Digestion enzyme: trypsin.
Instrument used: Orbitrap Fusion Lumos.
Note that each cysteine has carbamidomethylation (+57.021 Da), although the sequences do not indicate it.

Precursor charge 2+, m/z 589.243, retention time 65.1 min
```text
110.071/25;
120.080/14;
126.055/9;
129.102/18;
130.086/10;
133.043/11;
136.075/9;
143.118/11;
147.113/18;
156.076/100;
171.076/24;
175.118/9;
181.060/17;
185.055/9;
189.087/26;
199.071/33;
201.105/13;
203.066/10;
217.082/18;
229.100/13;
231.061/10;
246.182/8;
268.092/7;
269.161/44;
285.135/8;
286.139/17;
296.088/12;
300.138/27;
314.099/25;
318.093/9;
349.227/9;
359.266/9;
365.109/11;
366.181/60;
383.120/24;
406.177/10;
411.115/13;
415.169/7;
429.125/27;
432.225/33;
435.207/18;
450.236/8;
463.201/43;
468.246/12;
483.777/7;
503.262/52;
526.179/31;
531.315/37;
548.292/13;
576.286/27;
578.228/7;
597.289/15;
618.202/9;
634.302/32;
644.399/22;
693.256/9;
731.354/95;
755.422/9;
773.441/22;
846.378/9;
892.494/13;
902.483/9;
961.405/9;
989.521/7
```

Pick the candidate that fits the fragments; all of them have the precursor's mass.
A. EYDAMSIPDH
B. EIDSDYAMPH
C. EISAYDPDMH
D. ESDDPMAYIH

(D)

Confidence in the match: confident
Fragment matches: {"110.071": "imm(H)", "136.075": "imm(Y)", "156.076": "y1+", "185.055": "int SD-H2O", "189.087": "a2+", "199.071": "b2-H2O+", "201.105": "int PM-CO", "203.066": "int SD", "217.082": "b2+", "229.100": "int PM", "231.061": "int DD", "269.161": "y2+", "300.138": "int PMA", "314.099": "b3-H2O+", "318.093": "int SDD", "366.181": "y6++", "429.125": "b4-H2O+", "432.225": "y3+", "463.201": "int PMAY", "503.262": "y4+", "526.179": "b5-H2O+", "576.286": "int PMAYI", "634.302": "y5+", "731.354": "y6+", "846.378": "y7+", "961.405": "y8+"}